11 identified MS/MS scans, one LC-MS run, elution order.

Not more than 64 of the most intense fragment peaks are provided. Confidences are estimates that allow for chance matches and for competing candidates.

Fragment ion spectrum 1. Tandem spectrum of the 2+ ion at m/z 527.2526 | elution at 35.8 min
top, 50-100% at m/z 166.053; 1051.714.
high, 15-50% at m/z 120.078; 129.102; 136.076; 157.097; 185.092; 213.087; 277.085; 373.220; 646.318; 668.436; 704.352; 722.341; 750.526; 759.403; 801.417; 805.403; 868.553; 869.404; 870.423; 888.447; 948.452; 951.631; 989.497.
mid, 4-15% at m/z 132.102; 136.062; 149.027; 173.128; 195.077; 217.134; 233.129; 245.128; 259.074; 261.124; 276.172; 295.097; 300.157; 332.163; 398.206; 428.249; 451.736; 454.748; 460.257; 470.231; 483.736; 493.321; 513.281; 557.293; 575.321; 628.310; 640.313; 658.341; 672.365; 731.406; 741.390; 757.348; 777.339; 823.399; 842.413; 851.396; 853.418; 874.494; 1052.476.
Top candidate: SPFKADIEM(ox) (very high)
Calculated mass: 1052.4848 Da; Precursor error: +5.5 ppm; Explained intensity: 54%; Species: Homo sapiens
Matched peaks:
mz,ion
166.05,y1
295.10,y2
722.34,y6
869.40,y7
483.74,y8^2
185.09,b2
332.16,b3
460.26,b4
646.32,b6
759.40,b7
888.45,b8
277.09,y2-18
658.34,y6-64
851.40,y7-18
948.45,y8-18
451.74,y8-64^2
513.28,b5-18
628.31,b6-18
741.39,b7-18
870.42,b8-18
157.10,a2
731.41,a7
217.13,int PF-28
245.13,int PF
276.17,int FK
300.16,int ADI
428.25,int KADI
120.08,imm F

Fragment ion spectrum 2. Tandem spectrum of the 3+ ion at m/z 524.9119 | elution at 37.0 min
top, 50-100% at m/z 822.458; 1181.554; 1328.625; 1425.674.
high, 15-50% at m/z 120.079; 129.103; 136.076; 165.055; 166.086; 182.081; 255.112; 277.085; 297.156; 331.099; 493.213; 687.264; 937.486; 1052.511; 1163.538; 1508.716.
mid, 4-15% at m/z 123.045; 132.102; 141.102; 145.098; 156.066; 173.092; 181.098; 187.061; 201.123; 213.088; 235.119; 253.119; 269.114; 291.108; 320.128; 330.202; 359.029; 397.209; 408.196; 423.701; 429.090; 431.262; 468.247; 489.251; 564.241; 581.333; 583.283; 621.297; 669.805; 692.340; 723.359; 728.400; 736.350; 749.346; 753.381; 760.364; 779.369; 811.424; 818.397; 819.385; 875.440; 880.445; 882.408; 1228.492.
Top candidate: M(ox)PFEDDNRTRLY (very high)
Calculated mass: 1571.7038 Da; Precursor error: +6.4 ppm; Explained intensity: 48%; Species: Homo sapiens
Matched peaks:
mz,ion
182.08,y1
822.46,y6
937.49,y7
1052.51,y8
1181.55,y9
1328.63,y10
1425.67,y11
1163.54,y9-18
181.10,b2-64
687.26,b6-64
120.08,imm F
136.08,imm Y

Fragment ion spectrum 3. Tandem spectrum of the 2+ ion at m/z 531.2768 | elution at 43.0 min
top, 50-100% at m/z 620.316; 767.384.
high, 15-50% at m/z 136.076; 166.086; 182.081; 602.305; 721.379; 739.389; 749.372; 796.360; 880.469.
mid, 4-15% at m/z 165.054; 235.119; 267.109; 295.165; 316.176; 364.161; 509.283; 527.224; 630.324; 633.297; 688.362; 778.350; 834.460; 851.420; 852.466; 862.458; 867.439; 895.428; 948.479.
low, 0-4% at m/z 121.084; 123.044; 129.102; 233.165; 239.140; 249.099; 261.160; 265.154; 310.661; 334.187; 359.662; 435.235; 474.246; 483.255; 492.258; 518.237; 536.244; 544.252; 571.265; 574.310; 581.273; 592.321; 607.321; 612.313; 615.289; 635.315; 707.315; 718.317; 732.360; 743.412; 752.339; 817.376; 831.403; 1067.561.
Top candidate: HPVTGQFLY (very high)
Calculated mass: 1060.5342 Da; Precursor error: +4.6 ppm; Explained intensity: 62%; Species: Homo sapiens
Matched peaks:
mz,ion
182.08,y1
295.17,y2
235.12,b2
334.19,b3
435.24,b4
492.26,b5
620.32,b6
310.66,b6^2
767.38,b7
880.47,b8
316.18,b3-18
474.25,b5-18
602.31,b6-18
749.37,b7-18
862.46,b8-18
592.32,a6
739.39,a7
233.17,int FL-28
261.16,int FL
483.26,int PVTGQ
630.32,int PVTGQF
136.08,imm Y

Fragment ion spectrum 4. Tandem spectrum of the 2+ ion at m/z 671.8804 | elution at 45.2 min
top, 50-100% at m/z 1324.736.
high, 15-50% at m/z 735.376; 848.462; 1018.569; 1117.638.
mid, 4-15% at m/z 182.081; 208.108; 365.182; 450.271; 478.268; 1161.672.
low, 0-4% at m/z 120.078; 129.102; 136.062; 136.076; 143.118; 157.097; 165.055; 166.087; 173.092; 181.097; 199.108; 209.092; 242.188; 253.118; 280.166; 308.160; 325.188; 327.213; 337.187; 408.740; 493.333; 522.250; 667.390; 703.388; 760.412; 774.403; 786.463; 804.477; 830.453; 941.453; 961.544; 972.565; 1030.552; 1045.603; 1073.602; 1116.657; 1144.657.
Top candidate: QPVGILGRPATAY (very high)
Calculated mass: 1341.7405 Da; Precursor error: +4.3 ppm; Explained intensity: 55%; Species: Homo sapiens
Matched peaks:
mz,ion
182.08,y1
253.12,y2
522.25,y5
735.38,y7
848.46,y8
961.54,y9
1018.57,y10
1117.64,y11
325.19,b3
1161.67,b12
830.45,y8-18
208.11,b2-18
209.09,b2-17
308.16,b3-17
365.18,b4-17
478.27,b5-17
804.48,b8-17
972.57,b10-17
1073.60,b11-17
1144.66,b12-17
129.10,int VG-28
157.10,int VG
173.09,int AT
327.21,int LGR
136.08,imm Y

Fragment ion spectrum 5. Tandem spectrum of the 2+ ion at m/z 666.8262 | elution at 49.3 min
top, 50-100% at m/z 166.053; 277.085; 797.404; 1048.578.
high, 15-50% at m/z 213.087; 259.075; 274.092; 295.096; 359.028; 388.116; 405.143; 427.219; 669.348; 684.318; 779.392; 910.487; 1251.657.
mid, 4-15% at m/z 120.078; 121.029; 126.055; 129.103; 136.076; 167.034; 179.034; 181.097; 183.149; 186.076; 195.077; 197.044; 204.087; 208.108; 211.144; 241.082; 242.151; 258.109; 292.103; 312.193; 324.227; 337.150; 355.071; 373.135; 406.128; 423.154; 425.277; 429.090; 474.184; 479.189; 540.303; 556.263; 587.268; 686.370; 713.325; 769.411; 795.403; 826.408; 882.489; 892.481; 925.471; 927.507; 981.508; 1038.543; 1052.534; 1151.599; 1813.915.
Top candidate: LPITDEQIQEM(ox) (very high)
Calculated mass: 1331.6279 Da; Precursor error: +7.5 ppm; Explained intensity: 48%; Species: Homo sapiens
Matched peaks:
mz,ion
166.05,y1
295.10,y2
423.15,y3
211.14,b2
324.23,b3
425.28,b4
540.30,b5
669.35,b6
797.40,b7
910.49,b8
1038.54,b9
277.09,y2-18
405.14,y3-18
406.13,y3-17
779.39,b7-18
892.48,b8-18
183.15,a2
769.41,a7
882.49,a8
312.19,int PIT
373.14,int DEQ
427.22,int PITD
474.18,int TDEQ
556.26,int PITDE
684.32,int PITDEQ

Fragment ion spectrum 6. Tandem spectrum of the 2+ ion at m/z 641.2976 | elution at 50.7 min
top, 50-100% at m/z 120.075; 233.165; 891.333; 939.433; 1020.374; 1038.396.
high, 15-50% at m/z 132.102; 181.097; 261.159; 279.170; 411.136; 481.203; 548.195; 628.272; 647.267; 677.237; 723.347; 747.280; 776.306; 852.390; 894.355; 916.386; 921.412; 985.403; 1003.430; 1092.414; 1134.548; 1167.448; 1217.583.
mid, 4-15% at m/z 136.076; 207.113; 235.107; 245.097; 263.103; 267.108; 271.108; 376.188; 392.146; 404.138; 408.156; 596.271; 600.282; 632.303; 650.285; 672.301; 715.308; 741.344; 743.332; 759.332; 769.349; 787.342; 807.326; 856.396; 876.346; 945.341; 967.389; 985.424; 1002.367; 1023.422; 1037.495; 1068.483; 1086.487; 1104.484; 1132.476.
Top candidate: M(ox)PYLEHESFL (very high)
Calculated mass: 1280.5747 Da; Precursor error: +4.6 ppm; Explained intensity: 25%; Species: Homo sapiens
Matched peaks:
mz,ion
132.10,y1
279.17,y2
632.30,y5
1037.50,y8
1134.55,y9
245.10,b2
408.16,b3
650.29,b5
787.34,b6
916.39,b7
261.16,y2-18
743.33,y6-18
181.10,b2-64
723.35,b6-64
852.39,b7-64
985.40,b8-18
1086.49,b9-64
1132.48,b9-18
769.35,int PYLEHE
136.08,imm Y

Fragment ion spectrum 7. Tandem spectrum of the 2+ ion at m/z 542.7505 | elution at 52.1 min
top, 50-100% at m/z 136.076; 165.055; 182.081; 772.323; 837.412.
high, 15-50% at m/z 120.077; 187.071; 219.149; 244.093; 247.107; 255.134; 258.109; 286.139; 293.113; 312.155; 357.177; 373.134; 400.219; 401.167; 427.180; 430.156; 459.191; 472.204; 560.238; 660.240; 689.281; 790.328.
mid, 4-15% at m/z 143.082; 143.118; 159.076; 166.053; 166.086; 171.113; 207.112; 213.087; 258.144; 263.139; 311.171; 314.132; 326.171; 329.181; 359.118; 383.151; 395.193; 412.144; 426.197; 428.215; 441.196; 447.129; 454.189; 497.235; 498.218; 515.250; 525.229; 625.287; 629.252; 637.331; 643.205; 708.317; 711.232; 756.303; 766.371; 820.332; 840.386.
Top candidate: M(ox)PDVTETLY (very high)
Calculated mass: 1083.4794 Da; Precursor error: +6.5 ppm; Explained intensity: 27%; Species: Homo sapiens
Matched peaks:
mz,ion
182.08,y1
459.19,b4
560.24,b5
689.28,b6
790.33,b7
395.19,b4-64
625.29,b6-64
772.32,b7-18
312.16,int PDV
136.08,imm Y

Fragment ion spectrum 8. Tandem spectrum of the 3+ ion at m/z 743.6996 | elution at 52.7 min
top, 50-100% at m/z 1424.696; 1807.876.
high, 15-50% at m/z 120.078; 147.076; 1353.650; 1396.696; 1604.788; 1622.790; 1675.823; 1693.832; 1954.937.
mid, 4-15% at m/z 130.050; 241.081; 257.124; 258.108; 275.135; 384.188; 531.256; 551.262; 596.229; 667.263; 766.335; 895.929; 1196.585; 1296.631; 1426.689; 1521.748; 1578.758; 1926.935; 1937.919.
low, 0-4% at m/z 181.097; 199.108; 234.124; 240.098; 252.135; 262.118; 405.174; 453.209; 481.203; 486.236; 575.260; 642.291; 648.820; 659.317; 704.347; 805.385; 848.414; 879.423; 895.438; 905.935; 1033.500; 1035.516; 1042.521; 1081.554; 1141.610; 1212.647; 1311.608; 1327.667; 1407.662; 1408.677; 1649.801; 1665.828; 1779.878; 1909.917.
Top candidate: IDDHDAVLRFNGAPTANFQQ (very high)
Calculated mass: 2228.0610 Da; Precursor error: +7.1 ppm; Explained intensity: 84%; Species: Homo sapiens
Matched peaks:
mz,ion
147.08,y1
275.14,y2
805.39,y7
481.20,b4
596.23,b5
667.26,b6
766.34,b7
879.42,b8
1035.52,b9
1296.63,b11
648.82,b11^2
1353.65,b12
1424.70,b13
1521.75,b14
1622.79,b15
1693.83,b16
1807.88,b17
1954.94,b18
130.05,y1-17
257.12,y2-18
258.11,y2-17
405.17,y3-17
1407.66,b13-17
1604.79,b15-18
1675.82,b16-18
895.44,b17-18^2
895.93,b17-17^2
1937.92,b18-17
1033.50,b19-17^2
453.21,a4
1396.70,a13
1665.83,a16
1779.88,a17
1926.94,a18
181.10,int PT-18
199.11,int PT
234.12,int FN-28
262.12,int FN
384.19,int PTAN
531.26,int PTANF
659.32,int PTANFQ
1408.68,b13-17 M+1

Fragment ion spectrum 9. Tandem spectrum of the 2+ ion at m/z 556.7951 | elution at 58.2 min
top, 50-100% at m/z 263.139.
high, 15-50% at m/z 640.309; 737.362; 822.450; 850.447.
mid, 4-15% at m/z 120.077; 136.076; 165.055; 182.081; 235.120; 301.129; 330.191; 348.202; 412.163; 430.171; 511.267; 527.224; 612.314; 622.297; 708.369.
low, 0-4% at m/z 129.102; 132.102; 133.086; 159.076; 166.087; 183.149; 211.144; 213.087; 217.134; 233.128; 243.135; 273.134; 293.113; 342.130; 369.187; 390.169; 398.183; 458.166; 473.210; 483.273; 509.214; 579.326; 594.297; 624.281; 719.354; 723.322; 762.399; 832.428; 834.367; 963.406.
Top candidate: LPHYEPIPF (very high)
Calculated mass: 1111.5702 Da; Precursor error: +4.9 ppm; Explained intensity: 84%; Species: Homo sapiens
Matched peaks:
mz,ion
166.09,y1
263.14,y2
211.14,b2
348.20,b3
511.27,b4
640.31,b5
737.36,b6
369.19,b6^2
850.45,b7
330.19,b3-18
622.30,b5-18
719.35,b6-18
832.43,b7-18
183.15,a2
483.27,a4
612.31,a5
822.45,a7
235.12,int PH
273.13,int HY-28
293.11,int YE
301.13,int HY
390.17,int YEP
398.18,int PHY
412.16,int HYE-18
430.17,int HYE
527.22,int PHYE
624.28,int PHYEP
136.08,imm Y

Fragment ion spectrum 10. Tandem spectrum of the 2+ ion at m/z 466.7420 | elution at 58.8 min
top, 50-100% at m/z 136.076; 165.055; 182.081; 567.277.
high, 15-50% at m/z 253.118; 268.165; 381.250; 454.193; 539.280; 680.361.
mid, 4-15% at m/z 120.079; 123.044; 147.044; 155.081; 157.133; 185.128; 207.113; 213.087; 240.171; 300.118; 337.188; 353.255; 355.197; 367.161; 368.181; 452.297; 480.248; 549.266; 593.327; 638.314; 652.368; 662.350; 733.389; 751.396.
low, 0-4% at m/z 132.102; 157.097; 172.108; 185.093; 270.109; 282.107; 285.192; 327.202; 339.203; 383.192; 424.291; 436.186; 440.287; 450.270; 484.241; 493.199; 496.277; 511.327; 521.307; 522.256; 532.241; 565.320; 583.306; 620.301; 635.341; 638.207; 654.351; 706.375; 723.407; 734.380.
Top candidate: SPDPGILAY (very high)
Calculated mass: 931.4651 Da; Precursor error: +4.7 ppm; Explained intensity: 75%; Species: Homo sapiens
Matched peaks:
mz,ion
182.08,y1
253.12,y2
185.09,b2
300.12,b3
454.19,b5
567.28,b6
680.36,b7
751.40,b8
282.11,b3-18
436.19,b5-18
549.27,b6-18
662.35,b7-18
733.39,b8-18
157.10,a2
539.28,a6
652.37,a7
723.41,a8
155.08,int PG
157.13,int LA-28
185.13,int LA
213.09,int PD
268.17,int PGI
270.11,int DPG
367.16,int PDPG
381.25,int PGIL
383.19,int DPGI
480.25,int PDPGI
593.33,int PDPGIL
136.08,imm Y

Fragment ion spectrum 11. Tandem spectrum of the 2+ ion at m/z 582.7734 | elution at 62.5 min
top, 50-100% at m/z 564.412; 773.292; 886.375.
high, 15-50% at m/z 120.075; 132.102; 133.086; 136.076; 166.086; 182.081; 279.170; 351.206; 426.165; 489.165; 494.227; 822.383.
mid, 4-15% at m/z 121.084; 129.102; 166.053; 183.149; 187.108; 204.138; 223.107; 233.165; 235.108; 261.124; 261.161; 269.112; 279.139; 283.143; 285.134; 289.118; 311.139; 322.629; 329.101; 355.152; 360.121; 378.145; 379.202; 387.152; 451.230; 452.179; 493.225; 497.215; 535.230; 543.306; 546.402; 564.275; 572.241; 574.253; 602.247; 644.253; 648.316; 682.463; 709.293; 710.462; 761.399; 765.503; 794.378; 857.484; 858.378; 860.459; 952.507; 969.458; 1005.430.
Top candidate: HFPDM(ox)EIFL (very high)
Calculated mass: 1163.5321 Da; Precursor error: +0.1 ppm; Explained intensity: 37%; Species: Homo sapiens
Matched peaks:
mz,ion
132.10,y1
279.17,y2
285.13,b2
497.22,b4
644.25,b5
322.63,b5^2
773.29,b6
387.15,b6^2
886.38,b7
261.16,y2-18
709.29,b6-64
378.15,b6-18^2
822.38,b7-64
858.38,a7
360.12,int PDM(ox)
489.17,int PDM(ox)E
602.25,int PDM(ox)EI

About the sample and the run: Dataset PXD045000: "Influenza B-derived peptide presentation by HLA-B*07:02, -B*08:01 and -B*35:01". Organism: Homo sapiens. Experimental condition: strain: C1R.B*35:01; material: B-lymphoblastoid cells; genotype: transfected with HLA-B*35:01; treatment: uninfected; extract: HLA class I peptides immunopurified with W6/32 antibody; fraction: pool 9. No protease was added before measurement. Measurements were performed with Q Exactive as the instrument.